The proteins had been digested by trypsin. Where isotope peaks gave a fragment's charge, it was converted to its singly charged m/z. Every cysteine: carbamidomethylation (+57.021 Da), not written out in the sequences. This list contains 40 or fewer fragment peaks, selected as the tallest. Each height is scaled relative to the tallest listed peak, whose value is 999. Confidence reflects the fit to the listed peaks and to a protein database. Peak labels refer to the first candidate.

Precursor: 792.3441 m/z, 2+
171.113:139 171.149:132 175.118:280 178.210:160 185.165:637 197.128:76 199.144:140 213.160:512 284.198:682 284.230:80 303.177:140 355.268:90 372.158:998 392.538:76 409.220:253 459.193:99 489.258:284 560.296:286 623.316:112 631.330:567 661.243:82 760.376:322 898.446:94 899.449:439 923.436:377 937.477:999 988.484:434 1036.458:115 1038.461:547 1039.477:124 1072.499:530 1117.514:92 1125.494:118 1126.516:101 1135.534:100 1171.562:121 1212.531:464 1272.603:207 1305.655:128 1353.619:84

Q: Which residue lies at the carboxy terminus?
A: Residue: arginine (R).

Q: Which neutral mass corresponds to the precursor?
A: First m/z − 1.00728, then × 2: 1582.674 Da.

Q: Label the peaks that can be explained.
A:
175.118: y1+
197.128: a2+
303.177: y2+
372.158: b3+
459.193: b4+
489.258: y3+
560.296: y4+
631.330: y5+
661.243: b6+
760.376: y6+
923.436: y7+
1038.461: y8+
1125.494: y9+
1212.531: y10+

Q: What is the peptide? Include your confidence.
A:
1) [Gln->pyro-Glu]-QLM[Oxidation]SSDYEAAWQR | high, 99%